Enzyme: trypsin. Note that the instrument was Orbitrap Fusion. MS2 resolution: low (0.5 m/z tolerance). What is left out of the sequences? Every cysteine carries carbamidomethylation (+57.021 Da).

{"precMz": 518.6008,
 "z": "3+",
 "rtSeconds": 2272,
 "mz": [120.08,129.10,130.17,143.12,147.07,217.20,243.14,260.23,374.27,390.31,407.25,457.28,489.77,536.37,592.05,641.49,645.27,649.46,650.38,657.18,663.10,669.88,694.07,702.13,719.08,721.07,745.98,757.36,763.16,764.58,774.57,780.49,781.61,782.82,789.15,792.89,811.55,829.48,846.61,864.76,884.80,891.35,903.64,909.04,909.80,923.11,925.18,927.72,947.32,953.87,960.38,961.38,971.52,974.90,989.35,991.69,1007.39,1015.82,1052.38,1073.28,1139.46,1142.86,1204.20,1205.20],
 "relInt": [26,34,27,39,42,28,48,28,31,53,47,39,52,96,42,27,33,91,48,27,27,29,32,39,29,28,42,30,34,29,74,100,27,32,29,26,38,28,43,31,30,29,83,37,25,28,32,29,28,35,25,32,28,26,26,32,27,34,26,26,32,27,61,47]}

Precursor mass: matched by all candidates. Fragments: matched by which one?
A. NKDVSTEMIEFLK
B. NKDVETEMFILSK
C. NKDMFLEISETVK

The answer is A. The number of matched b and y ions is 13 for A, 4 for B and 3 for C.

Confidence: secure, 99%
Explained peaks: imm F 120.08, y1-H2O 129.10, y1 147.07, b2 243.14, y2 260.23, y3 407.25, b4 457.28, y4 536.37, b6 645.27, y5 649.46, y5 iso1 650.38, y6 780.49, y6 iso1 781.61